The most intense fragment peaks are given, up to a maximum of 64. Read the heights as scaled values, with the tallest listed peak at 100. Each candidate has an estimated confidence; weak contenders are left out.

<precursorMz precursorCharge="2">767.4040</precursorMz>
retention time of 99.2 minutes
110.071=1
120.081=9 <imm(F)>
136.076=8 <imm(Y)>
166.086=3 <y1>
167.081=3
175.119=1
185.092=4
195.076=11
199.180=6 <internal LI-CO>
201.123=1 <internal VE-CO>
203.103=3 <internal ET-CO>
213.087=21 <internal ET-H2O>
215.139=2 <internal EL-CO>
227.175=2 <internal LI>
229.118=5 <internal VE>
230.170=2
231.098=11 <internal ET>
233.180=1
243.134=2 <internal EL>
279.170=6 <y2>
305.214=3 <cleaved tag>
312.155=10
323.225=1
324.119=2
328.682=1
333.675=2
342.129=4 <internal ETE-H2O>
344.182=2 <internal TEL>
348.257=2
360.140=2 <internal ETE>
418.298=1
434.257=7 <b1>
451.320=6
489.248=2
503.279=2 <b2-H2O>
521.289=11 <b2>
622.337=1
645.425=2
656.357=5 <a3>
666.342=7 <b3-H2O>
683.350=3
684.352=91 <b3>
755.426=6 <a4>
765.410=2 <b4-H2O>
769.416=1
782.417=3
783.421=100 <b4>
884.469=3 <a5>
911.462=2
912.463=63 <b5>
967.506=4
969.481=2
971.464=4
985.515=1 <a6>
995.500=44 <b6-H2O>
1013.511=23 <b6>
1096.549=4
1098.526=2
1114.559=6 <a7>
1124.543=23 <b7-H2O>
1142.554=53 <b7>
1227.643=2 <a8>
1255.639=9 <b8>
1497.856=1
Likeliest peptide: [TMTpro]-ESYVETELIF, probability 99%
Modifications: a TMTpro tag on the N-terminus; Molecular formula: C65[13C]7H109N11[15N]2O23; Theoretical neutral mass: 1532.7935 Da; Error: -0.0 ppm; Matched intensity: 87%; Backbone bonds with an ion: 9 of 9; Precursor neutral mass: 1532.793 Da; Stretches of unproven order: none

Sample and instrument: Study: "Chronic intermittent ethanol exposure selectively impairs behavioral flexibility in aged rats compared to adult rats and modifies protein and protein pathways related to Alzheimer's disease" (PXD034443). Taxonomy: Rattus norvegicus. The sample: material: hippocampus; time: aged (70 weeks old at start); tmt mix: ethanol gavage and water gavage rats; fraction: 13. Digestion enzyme: trypsin. MS/MS acquired on Q Exactive HF.